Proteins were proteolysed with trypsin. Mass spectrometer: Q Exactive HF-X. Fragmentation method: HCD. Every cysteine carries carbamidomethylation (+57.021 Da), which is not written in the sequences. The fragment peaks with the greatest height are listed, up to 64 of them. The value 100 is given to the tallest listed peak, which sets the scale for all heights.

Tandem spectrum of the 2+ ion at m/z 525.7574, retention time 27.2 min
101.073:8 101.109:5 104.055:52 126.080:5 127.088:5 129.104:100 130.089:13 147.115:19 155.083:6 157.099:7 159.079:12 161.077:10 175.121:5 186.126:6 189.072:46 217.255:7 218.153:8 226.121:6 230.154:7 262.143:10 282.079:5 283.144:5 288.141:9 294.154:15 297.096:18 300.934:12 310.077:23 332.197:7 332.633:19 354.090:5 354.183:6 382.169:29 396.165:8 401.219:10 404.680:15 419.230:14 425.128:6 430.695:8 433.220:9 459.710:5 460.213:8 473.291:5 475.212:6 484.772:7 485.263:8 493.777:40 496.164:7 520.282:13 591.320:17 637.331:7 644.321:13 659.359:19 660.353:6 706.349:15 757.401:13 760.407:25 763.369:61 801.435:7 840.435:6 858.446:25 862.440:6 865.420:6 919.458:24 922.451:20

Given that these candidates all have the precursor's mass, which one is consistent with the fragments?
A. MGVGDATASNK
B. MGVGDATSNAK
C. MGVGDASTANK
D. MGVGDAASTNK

Pick B, MGVGDATSNAK.

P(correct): 99%
Fragment annotation: 129.104 y1-H2O, 763.369 y8, 104.055 immonium M, 189.072 b2, 919.458 y10, 147.115 y1, 591.320 y6, 706.349 y7, 419.230 y4, 520.282 y5, 130.089 y1-NH3, 401.219 y4-H2O, 161.077 a2, 288.141 b3, 218.153 y2, 332.197 y3, 862.440 y9, 101.109 immonium K